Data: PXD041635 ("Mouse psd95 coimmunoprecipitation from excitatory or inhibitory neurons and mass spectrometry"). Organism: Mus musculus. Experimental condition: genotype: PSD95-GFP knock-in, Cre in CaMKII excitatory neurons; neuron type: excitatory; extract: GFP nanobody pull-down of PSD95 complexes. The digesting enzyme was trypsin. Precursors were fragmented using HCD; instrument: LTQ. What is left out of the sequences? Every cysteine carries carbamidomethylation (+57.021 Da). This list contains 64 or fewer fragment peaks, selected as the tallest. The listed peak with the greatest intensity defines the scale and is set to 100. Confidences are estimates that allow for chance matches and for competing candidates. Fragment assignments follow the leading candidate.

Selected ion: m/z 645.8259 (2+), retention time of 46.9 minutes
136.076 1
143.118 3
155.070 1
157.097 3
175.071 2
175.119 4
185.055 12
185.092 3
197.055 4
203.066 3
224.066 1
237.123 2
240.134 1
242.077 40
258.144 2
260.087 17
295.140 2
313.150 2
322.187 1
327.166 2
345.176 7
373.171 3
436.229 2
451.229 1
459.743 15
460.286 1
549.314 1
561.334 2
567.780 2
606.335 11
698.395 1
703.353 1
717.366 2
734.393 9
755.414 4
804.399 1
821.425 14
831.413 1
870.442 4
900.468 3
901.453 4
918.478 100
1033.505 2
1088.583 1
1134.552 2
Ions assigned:
918.478: y8
242.077: b3-H2O
260.087: b3
459.743: y8++
821.425: y7
185.055: b2-H2O
606.335: y5
734.393: y6
345.176: a4
901.453: y8-NH3
175.119: y1
157.097: internal PS-CO
373.171: b4
900.468: y8-H2O
185.092: internal PS
203.066: b2
436.229: y3
295.140: internal PSQ-H2O
717.366: y6-NH3
175.071: a2
313.150: internal PSQ
258.144: internal SGL
1088.583: y10
240.134: internal SGL-H2O
322.187: y2
451.229: y8-NH3++
804.399: y7-NH3
549.314: y4
Peptide call: DSGLPSQGLNFR - 0.99
PTMs: none; Molecular formula: C55H87N17O19; Calculated monoisotopic mass: 1289.6364 Da; Share of listed intensity explained: 88%; Bond coverage: 10 of 11; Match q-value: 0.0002; Protein: Disks large homolog 1 (Dlg1, Q811D0); Protein's organism: Mus musculus; Precursor neutral mass: 1289.637 Da